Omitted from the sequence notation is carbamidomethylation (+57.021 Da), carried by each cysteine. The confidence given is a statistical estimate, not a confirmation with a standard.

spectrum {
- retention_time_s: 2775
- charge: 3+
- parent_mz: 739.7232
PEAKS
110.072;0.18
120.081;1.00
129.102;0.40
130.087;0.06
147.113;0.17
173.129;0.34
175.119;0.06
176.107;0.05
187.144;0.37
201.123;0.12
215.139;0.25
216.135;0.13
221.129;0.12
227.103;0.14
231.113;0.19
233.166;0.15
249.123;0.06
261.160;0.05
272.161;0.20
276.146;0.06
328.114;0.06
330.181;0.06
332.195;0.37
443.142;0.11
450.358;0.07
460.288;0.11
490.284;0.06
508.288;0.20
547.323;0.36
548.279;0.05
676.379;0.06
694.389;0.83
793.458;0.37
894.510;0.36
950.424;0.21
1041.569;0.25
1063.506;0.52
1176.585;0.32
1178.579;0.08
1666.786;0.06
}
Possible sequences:
1. TLGVHPDDDLLFTVFSKGQK (confidence 99%)
Chemical formula: C101H157N25O31
Calculated mass: 2216.1477 Da
Precursor error: +0.0 ppm
Intensity explained: 92%
Cleavages seen: 13 of 19
Organism: Homo sapiens
Measured neutral mass: 2216.148 Da
Order not shown by the fragments: T1-L2, V4-H5, P6-D9, G18-Q19
Fragment annotation: [(120.081, "imm. F"), (694.389, "y6"), (1063.506, "b10"), (129.102, "y1-H2O"), (332.195, "y3"), (187.144, "a2"), (793.458, "y7"), (547.323, "y5"), (894.510, "y8"), (173.129, "internal-TV-CO"), (1176.585, "b11"), (215.139, "b2"), (1041.569, "y9"), (950.424, "b9"), (272.161, "b3"), (508.288, "b5"), (231.113, "internal-FT-H2O"), (110.072, "imm. H"), (147.113, "y1"), (233.166, "internal-LF-CO"), (216.135, "internal-SK"), (221.129, "internal-FT-CO"), (201.123, "internal-TV"), (443.142, "internal-PDDD"), (460.288, "y4"), (249.123, "internal-FT"), (676.379, "y6-H2O"), (328.114, "internal-PDD"), (130.087, "y1-NH3"), (261.160, "internal-LF")]

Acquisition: Sample source (organism): Homo sapiens. Digested with trypsin. Ions fragmented via HCD.